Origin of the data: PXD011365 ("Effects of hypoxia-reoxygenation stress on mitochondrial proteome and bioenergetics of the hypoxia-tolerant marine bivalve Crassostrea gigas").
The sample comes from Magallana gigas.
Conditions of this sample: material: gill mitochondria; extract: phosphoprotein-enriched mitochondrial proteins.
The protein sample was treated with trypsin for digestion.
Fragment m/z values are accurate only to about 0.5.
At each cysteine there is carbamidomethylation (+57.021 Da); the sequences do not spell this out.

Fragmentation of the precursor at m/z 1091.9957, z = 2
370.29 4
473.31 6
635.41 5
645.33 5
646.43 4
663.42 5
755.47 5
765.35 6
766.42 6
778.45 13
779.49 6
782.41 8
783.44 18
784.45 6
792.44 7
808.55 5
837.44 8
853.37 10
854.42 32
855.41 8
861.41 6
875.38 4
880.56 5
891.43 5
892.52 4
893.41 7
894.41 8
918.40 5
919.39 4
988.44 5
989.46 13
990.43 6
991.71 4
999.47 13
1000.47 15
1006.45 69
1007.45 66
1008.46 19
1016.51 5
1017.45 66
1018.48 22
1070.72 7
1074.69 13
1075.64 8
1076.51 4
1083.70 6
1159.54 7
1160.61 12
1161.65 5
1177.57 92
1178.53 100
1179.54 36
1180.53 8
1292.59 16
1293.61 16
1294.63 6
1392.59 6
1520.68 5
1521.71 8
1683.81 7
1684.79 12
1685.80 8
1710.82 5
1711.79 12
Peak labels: 473.31 [y4] | 635.41 [a6] | 645.33 [b6-H2O] | 663.42 [b6] | 792.44 [b7] | 808.55 [y7] | 861.41 [y8-H2O] | 891.43 [b8] | 988.44 [b9-H2O] | 989.46 [b9-NH3] | 990.43 [b9-NH3 M+1] | 1006.45 [b9] | 1159.54 [y11-H2O] | 1160.61 [y11-NH3] | 1161.65 [y11-NH3 M+1] | 1177.57 [y11] | 1292.59 [y12] | 1293.61 [y12 M+1] | 1520.68 [y14] | 1683.81 [y15] | 1710.82 [b16]
What it could be:
* [+42.0106]-ASGNKYEVDPSNAGYDQTPK 90%
Mods: acetylation on the N-terminus | Chemical formula: C93H139N25O36 | Mass error: -2.1 ppm | Matched intensity: 33% | Bond coverage: 7 of 19 | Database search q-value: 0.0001 | Observed mass: 2181.977 Da | Stretches of unproven order: A1-K5, P10-A13, G14-D16, Q17-K20